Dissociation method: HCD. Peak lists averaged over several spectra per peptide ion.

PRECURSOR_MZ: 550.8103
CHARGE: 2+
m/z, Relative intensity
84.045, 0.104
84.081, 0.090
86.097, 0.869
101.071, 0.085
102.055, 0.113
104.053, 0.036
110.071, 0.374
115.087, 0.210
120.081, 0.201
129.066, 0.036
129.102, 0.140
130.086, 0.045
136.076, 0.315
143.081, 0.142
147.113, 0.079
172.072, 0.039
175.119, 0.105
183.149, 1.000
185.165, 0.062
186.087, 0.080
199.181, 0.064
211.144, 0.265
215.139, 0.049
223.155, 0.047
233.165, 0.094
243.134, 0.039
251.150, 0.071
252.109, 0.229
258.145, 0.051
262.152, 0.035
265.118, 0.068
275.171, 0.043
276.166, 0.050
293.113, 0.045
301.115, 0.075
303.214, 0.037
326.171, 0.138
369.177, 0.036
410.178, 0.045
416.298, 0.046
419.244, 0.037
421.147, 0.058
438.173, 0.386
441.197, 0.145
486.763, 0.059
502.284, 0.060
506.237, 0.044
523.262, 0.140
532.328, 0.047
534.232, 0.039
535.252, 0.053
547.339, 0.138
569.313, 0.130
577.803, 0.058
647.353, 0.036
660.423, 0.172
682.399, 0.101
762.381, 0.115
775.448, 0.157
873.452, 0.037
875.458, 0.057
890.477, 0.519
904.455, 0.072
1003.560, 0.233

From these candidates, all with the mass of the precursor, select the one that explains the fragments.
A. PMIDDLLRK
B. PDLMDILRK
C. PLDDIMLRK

Choice C, PLDDIMLRK. The matched b and y ions number 5 for A, 7 for B and 12 for C.

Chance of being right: 99%
Annotated peaks: 183.149 is a2 | 86.097 is Imm-L/I | 890.477 is y7 | 211.144 is b2 | 1003.560 is y8 | 660.423 is y5 | 775.448 is y6 | 441.197 is b4 | 129.102 is y1-H2O | 547.339 is y4 | 326.171 is b3 | 84.081 is Imm-K-NH3 | 147.113 is y1 | 502.284 is y8++ | 416.298 is y3 | 130.086 is y1-NH3 | 303.214 is y2 | 873.452 is y7-NH3 | 104.053 is Imm-M